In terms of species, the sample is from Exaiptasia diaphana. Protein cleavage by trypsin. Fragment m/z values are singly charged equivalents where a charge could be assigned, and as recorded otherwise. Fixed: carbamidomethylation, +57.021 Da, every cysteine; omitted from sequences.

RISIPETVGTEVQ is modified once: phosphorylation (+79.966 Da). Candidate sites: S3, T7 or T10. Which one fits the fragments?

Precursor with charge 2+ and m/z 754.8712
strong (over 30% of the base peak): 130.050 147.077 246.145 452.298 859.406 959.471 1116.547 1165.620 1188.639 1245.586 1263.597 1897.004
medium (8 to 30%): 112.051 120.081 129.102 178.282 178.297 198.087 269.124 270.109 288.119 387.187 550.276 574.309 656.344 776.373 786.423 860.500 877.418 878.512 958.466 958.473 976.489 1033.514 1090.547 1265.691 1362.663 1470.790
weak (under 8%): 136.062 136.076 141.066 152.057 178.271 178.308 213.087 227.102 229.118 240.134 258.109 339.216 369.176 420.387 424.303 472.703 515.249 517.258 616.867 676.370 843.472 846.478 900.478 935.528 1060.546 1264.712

Modified at S3: RIS[Phospho]IPETVGTEVQ. The ions b4 at 550.276 and b6 at 776.373 fit S3 and not T7. Compatible with b4 at 550.276, y9 at 959.471 and b8 at 976.489: S3. Not compatible: T10.

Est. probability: 0.99
Matched peaks:
130.050  y1-NH3
147.077  y1
227.102  int(PE)
229.118  y2-NH3
246.145  y2
270.109  int(GTE-H2O)
288.119  int(GTE)
339.216  b3-H3PO4
387.187  int(ETVG)
452.298  b4-H3PO4
515.249  y5-H2O
517.258  b9(2+)
550.276  b4
776.373  b6
859.406  b7-H2O
877.418  b7
878.512  b8-H3PO4
935.528  b9-H3PO4
958.473  b8-H2O
959.471  y9
976.489  b8
1033.514  b9
1116.547  b10-H2O
1165.620  b11-H3PO4
1245.586  b11-H2O
1263.597  b11
1362.663  b12